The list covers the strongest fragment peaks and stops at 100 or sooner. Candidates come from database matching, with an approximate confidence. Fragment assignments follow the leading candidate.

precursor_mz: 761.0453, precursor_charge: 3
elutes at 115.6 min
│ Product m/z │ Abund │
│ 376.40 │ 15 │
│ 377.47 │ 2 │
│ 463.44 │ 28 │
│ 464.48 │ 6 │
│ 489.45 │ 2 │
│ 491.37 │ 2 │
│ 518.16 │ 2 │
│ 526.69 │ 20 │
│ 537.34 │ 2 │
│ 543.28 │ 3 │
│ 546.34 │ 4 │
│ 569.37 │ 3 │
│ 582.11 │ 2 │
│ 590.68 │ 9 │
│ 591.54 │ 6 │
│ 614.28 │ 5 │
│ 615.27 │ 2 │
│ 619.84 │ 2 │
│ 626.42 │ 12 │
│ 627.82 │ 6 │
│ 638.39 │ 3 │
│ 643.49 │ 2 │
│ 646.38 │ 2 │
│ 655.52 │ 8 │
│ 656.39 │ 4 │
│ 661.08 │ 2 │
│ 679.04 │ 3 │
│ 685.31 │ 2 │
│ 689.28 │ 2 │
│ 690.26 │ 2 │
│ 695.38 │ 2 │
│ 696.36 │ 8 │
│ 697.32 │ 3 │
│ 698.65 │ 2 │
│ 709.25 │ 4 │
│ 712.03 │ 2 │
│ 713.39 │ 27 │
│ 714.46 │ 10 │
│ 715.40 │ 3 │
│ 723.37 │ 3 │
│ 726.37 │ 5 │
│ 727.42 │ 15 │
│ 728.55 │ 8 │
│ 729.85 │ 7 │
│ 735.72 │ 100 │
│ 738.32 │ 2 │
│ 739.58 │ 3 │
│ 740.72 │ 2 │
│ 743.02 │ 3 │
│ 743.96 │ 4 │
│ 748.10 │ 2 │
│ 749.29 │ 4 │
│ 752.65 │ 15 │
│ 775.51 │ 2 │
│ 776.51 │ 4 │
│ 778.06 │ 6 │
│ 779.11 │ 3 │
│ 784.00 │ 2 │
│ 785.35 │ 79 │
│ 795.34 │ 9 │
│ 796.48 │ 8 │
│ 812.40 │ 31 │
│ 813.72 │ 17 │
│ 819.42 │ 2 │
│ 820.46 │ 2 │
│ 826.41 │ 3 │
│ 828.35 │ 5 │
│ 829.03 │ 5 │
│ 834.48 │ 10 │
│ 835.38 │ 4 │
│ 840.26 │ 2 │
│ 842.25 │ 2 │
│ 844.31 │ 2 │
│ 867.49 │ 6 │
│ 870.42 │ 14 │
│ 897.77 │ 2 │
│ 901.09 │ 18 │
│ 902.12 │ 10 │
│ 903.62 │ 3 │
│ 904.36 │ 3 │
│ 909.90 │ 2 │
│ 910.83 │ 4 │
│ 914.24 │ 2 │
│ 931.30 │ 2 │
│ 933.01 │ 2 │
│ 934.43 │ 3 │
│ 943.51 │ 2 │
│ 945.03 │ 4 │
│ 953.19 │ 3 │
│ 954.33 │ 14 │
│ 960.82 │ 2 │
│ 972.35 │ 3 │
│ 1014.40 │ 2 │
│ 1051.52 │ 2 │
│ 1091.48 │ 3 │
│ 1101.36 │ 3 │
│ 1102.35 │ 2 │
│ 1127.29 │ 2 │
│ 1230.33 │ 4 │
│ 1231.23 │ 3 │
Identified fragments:
- y1, 376.40
- y1 iso1, 377.47
- y2, 463.44
- y2 iso1, 464.48
- y7++, 526.69
- b5, 543.28
- b6, 614.28
- b6 iso1, 615.27
- y3, 626.42
- y9++ or b12-H2O++, 655.52
- b7-H2O, 695.38
- b7, 713.39
- b7 iso1, 714.46
- y4, 727.42
- y10++, 735.72
- y11++, 785.35
- b8-NH3, 795.34
- b8, 812.40
- y12++, 834.48
- y13++, 870.42
- b16-H2O++, 901.09
- y6 or b9-H2O, 954.33
- b9, 972.35
Best match: GENLEAVVC[Carbamidomethyl]EEPQVTYSK[TMT6plex] - almost certain
PTMs: carbamidomethylation on C9 and a TMT 6/10/11-plex tag on K18
Backbone bonds with an ion: 10 of 17
Precursor neutral mass: 2280.114 Da
Residues the ladder does not order: G1-E5, P12-V14

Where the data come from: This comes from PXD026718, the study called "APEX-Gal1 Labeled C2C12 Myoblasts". The sample was obtained from Mus musculus. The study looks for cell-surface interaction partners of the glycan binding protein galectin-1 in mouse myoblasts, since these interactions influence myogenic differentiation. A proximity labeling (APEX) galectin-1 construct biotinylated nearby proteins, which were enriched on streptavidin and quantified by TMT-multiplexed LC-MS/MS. Sample details: strain: C2C12; material: myoblast cells; treatment: APEX-galectin-1 proximity labeling; extract: streptavidin enrichment of biotinylated proteins. Digestion of the proteins employed trypsin. Fragmentation by CID; spectra measured on Orbitrap Fusion. Low-resolution MS/MS; allow 0.5 m/z on fragment masses.